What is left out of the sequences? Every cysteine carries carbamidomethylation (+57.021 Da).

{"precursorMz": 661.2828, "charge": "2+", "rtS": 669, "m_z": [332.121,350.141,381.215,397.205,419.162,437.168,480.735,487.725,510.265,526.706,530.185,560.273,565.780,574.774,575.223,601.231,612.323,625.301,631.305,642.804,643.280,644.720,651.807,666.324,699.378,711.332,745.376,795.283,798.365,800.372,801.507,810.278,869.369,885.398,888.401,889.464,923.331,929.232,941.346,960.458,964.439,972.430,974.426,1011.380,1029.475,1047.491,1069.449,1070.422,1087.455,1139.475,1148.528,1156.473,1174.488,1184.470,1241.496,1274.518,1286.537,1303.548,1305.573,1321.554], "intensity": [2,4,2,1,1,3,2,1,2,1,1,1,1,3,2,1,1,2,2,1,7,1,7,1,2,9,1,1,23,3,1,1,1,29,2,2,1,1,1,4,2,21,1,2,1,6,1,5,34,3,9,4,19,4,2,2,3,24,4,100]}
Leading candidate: FSN[+0.9840]SSSSNEFSK, 0.99
Modifications: deamidation on N3
Elemental formula: C55H80N14O24
Monoisotopic mass: 1320.5470 Da
Matched intensity: 65%
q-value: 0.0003
Source protein: Filaggrin-2 (FLG2, Q5D862)
Species: Homo sapiens
Order not shown by the fragments: S7-E9, F10-K12
Assigned peaks: 332.121 b3-H2O, 381.215 y3, 419.162 b4-H2O, 437.168 b4, 711.332 y6, 795.283 b8-NH3, 798.365 y7, 885.398 y8, 941.346 b9, 972.430 y9, 1069.449 y10-H2O, 1087.455 y10, 1156.473 y11-H2O, 1174.488 y11, 1321.554 parent

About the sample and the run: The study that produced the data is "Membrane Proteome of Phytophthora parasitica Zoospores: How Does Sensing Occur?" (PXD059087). Sample source (organism): Phytophthora nicotianae. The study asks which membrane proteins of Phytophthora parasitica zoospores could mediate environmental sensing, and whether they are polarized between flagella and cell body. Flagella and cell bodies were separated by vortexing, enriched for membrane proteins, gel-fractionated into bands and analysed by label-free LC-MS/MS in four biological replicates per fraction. Experimental condition: material: zoospore cell body membrane fraction; time: zoospore stage; medium: V8 liquid medium, then 2% water agar for 7 days, zoospores released in water; extract: membrane-enriched (Mem-PER), SDS-PAGE gel band in-gel tryptic digest. The proteins underwent trypsin digestion. Note that the instrument was timsTOF Pro.